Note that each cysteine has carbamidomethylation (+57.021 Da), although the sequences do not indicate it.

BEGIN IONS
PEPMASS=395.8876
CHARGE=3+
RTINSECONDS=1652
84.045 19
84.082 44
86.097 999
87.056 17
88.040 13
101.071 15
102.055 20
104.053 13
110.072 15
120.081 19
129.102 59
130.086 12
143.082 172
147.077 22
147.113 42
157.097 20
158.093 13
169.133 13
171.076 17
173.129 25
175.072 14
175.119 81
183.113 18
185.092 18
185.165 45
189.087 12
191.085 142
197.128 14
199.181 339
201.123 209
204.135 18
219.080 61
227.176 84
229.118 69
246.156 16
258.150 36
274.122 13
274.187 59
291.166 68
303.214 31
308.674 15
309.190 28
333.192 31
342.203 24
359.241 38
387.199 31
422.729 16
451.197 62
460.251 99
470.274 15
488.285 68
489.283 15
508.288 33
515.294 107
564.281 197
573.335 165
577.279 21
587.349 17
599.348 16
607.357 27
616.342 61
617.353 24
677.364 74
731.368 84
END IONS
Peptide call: IIDIN[+0.9840]TPDRK
Assignment confidence: confident, 99%
Elemental formula: C51H88N14O18 | Calculated mass: 1184.6401 Da | Precursor error: +0.7 ppm | Explained intensity: 54% | Protein: Small ribosomal subunit protein bS1 (rpsA, Q1D5U8) | Location: 521-530 | Protein's organism: Myxococcus xanthus | Order not fixed by the main ion series: P7-D8
Interpreted peaks: 86.10 -> imm L/I, 199.18 -> a2, 201.12 -> internal ID-CO, 515.29 -> y4, 731.37 -> y6, 227.18 -> b2, 229.12 -> internal ID, 616.34 -> y5, 129.10 -> y1-H2O, 84.08 -> imm K-NH3, 147.11 -> y1, 258.15 -> y4++, 303.21 -> y2, 342.20 -> b3, 422.73 -> y7++, 308.67 -> y5++, 88.04 -> imm D, 130.09 -> y1-NH3

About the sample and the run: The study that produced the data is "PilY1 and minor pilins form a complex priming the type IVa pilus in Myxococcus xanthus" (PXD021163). Sample organism: Myxococcus xanthus DK 1622. Conditions of this sample: strain: DK1622 derivative. For digestion, trypsin was used. MS instrument: Q Exactive.